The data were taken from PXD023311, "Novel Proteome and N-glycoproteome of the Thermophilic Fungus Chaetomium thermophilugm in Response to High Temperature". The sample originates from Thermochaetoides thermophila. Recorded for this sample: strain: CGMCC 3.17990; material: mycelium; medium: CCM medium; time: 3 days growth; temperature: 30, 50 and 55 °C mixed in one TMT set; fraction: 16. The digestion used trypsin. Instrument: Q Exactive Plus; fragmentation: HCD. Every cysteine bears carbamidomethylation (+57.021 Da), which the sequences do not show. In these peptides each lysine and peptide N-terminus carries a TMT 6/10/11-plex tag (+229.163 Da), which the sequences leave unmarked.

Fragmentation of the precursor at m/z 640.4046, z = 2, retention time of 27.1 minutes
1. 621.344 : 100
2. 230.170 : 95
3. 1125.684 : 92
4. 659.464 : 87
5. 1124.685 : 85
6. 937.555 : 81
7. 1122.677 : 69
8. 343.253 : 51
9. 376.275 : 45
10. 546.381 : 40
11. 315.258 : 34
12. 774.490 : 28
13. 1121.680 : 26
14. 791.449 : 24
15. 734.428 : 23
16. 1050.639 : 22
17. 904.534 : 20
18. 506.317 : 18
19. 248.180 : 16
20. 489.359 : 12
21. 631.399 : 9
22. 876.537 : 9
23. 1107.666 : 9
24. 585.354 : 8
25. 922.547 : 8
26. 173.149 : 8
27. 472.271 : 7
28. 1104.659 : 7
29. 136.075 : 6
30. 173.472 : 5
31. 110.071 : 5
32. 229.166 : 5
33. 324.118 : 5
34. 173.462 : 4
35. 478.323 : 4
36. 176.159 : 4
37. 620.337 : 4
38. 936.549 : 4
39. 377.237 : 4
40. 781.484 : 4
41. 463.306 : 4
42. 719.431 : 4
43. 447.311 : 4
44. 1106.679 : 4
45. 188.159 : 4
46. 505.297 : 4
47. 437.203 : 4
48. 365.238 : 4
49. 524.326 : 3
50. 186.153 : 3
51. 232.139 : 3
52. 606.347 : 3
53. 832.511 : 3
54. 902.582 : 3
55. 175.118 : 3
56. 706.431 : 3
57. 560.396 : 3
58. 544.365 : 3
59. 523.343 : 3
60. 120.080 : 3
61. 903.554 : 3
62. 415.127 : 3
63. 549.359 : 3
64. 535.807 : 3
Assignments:
- 376.275: y(1)
- 489.359: y(2)
- 546.381: y(3)
- 659.464: y(4)
- 774.490: y(5)
- 937.555: y(6)
- 343.253: b(1)
- 506.317: b(2)
- 621.344: b(3)
- 734.428: b(4)
- 791.449: b(5)
- 904.534: b(6)
- 315.258: a(1)
- 478.323: a(2)
- 706.431: a(4)
- 876.537: a(6)
- 631.399: prec-H2O 2+
- 136.075: imm(Y)
- 230.170: cleaved tag
Possible peptides:
  IYDLGLK [near certain, 99%]
Error: -0.5 ppm
Share of listed intensity explained: 59%
Cleavages seen: 6 of 6
From protein: Pre-mRNA-splicing factor RSE1 (CTHT_0024090, G0S5A2)
Species: Chaetomium thermophilum
Looks chimeric with: FQTLLAK, 2+, precursor 639.91. Ions: y(2) 447.311, b(2) 505.297, y(3) 560.396, b(3) 606.347, b(4) 719.431, b(5) 832.511, y(6) 902.582, b(6) 903.554